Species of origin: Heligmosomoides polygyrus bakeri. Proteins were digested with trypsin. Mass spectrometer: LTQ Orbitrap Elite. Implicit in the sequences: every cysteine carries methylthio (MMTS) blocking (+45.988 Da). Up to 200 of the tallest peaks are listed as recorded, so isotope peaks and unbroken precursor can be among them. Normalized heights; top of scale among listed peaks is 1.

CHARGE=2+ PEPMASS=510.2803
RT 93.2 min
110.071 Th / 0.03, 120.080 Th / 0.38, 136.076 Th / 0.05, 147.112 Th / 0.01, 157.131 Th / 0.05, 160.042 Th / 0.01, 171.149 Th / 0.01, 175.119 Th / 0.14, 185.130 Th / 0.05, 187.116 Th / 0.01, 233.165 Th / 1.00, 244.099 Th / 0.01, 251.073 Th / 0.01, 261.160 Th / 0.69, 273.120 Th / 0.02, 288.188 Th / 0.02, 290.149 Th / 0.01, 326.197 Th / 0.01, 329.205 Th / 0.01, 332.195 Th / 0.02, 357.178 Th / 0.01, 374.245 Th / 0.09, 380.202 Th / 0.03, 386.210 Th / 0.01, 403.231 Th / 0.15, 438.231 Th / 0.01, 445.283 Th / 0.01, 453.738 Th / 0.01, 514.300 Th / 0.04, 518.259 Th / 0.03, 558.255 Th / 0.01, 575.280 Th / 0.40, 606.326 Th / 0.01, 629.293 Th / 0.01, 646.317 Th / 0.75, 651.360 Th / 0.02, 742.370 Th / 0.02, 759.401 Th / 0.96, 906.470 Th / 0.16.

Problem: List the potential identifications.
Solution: {"LFLAGDLDR": "high, 99%"}

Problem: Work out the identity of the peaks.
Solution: 233.165 a2, 759.401 y7, 646.317 y6, 261.160 b2, 575.280 y5, 120.080 immonium F, 906.470 y8, 403.231 y3, 175.119 y1, 374.245 b3, 185.130 internal-LA, 518.259 y4, 380.202 y7(2+), 332.195 internal-FLA, 273.120 y2-NH3, 742.370 y7-NH3, 290.149 y2, 357.178 internal-LAGD, 629.293 y6-NH3, 558.255 y5-NH3, 445.283 b4, 453.738 y8(2+)

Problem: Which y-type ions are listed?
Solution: y1, y2, y3, y4, y5, y6, y7 and y8.

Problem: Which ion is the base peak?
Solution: m/z 233.165 is identified as a2, representing the first 2 residues (LF), charge 1+, minus CO.